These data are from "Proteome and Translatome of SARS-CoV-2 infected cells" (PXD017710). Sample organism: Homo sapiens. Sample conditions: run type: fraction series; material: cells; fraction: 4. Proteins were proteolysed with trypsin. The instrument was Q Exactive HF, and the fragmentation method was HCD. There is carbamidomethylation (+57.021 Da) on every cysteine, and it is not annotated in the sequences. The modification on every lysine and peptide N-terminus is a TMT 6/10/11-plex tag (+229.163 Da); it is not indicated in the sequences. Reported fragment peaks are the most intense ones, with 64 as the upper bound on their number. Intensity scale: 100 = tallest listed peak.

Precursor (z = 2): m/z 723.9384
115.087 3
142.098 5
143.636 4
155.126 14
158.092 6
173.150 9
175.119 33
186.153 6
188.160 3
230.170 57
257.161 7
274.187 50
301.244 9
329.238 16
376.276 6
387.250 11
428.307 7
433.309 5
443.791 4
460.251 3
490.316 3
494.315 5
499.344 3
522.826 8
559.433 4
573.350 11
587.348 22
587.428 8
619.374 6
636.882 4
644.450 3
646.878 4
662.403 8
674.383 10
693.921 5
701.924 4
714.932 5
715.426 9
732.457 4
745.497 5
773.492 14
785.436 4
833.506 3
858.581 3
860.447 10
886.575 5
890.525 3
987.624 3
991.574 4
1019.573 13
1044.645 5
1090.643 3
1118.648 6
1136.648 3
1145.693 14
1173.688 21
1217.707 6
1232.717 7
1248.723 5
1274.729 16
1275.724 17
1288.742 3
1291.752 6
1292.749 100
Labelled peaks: 158.092 -> y1-NH3+, 175.119 -> y1+, 230.170 -> tag ion, 257.161 -> y2-NH3+, 274.187 -> y2+, 443.791 -> b4++, 460.251 -> y4+, 494.315 -> b5++, 522.826 -> b6++, 559.433 -> a1+, 587.348 -> b7++, 587.428 -> b1+, 636.882 -> b8++, 644.450 -> b2+, 674.383 -> y6+, 714.932 -> parent-H2O++, 715.426 -> parent-NH3++, 745.497 -> a3+, 773.492 -> b3+, 858.581 -> a4+, 860.447 -> y8+, 886.575 -> b4+, 987.624 -> b5+, 1044.645 -> b6+, 1145.693 -> a7+, 1173.688 -> b7+
Likeliest peptide: KGEITGEVR [uncertain, 50%] / KGELTGEVR [uncertain, 50%]
The sequence fits with Ile and with Leu.
Neutral mass: 1445.862 Da